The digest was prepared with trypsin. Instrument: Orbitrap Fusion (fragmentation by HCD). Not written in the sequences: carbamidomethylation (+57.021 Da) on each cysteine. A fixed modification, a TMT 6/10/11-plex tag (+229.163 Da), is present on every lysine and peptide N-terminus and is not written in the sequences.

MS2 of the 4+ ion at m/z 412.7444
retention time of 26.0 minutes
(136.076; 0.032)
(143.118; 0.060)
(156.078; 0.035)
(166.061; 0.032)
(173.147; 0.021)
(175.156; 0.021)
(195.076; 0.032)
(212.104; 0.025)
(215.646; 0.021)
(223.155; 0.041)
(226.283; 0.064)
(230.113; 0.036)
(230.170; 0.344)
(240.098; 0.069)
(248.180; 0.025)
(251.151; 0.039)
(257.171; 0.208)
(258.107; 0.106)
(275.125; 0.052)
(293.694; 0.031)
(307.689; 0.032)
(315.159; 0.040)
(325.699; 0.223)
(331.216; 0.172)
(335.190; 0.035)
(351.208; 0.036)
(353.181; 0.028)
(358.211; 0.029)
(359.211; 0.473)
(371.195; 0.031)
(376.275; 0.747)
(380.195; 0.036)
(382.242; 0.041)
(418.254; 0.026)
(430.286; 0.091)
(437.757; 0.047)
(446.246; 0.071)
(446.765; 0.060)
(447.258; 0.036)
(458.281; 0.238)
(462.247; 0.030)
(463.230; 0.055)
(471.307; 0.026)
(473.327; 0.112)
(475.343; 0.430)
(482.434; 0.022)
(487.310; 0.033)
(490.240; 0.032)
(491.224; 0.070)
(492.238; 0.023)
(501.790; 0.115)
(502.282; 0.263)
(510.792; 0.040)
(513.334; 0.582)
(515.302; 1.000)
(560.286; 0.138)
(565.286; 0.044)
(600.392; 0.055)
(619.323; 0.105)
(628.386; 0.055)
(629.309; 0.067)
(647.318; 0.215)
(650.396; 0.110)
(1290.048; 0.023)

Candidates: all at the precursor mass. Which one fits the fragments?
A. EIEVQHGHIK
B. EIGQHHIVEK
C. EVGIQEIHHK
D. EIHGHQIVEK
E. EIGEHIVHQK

C. Matched b and y ions by option: 2 for A, 2 for B, 12 for C, 2 for D and 2 for E.

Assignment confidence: firm
Identified fragments:
ion	m/z
internal-IH-CO	223.155
internal-QE-CO	230.113
tag ion	230.170
internal-QE-H2O	240.098
internal-IH	251.151
y2++	257.171
internal-QE	258.107
internal-HH	275.125
y3++	325.699
a1	331.216
internal-IQE-H2O	353.181
b1	359.211
internal-IQE	371.195
y1	376.275
internal-EIH	380.195
y4++	382.242
a2	430.286
y5-H2O++	437.757
y5++	446.765
b2	458.281
a3	487.310
y6-H2O++	501.790
y6-NH3++	502.282
y6++	510.792
y2	513.334
b3	515.302
a4	600.392
b4	628.386
y3	650.396